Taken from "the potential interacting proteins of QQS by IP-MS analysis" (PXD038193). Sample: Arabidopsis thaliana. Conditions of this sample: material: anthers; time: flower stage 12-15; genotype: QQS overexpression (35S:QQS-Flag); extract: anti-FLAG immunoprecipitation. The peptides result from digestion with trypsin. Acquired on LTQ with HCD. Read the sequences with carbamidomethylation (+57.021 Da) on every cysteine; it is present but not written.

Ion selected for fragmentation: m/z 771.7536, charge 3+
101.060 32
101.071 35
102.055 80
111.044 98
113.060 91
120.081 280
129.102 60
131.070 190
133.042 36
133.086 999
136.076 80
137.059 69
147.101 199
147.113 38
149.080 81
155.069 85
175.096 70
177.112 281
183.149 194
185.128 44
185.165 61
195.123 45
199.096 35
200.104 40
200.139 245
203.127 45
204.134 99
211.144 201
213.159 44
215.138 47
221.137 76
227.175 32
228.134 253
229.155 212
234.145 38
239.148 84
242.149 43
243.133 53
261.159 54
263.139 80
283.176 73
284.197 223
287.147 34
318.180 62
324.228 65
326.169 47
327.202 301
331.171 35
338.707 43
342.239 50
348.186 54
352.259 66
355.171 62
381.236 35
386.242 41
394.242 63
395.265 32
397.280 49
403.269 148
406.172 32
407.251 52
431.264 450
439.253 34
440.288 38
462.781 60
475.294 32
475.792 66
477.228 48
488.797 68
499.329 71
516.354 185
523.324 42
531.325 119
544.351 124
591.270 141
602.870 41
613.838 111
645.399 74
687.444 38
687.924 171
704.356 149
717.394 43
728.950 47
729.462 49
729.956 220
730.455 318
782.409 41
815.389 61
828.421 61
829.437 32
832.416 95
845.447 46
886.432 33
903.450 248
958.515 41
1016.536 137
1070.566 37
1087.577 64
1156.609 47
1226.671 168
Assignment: NLVLNYGALEPLLAQLNENSK (99%)
Mods: none
Error: +0.6 ppm
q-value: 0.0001
Neutral mass: 2312.239 Da
Ion assignments: imm Q (101.07), imm E (102.06), y1-H2O (129.10), imm Y (136.08), y1 (147.11), a2 (200.14), b2 (228.13), y2 (234.15), int GAL (242.15), int PLL (324.23), b3 (327.20), y3 (348.19), int PLLA (395.27), int NYGA (406.17), b4 (440.29), y4 (477.23), int PLLAQ (523.32), y5 (591.27), y11++ (613.84), y6 (704.36), b6 (717.39), y7-NH3 (815.39), b8-NH3 (828.42), y7 (832.42), b8 (845.45), y8-NH3 (886.43), y8 (903.45), y9 (1016.54), b10 (1087.58), y11 (1226.67)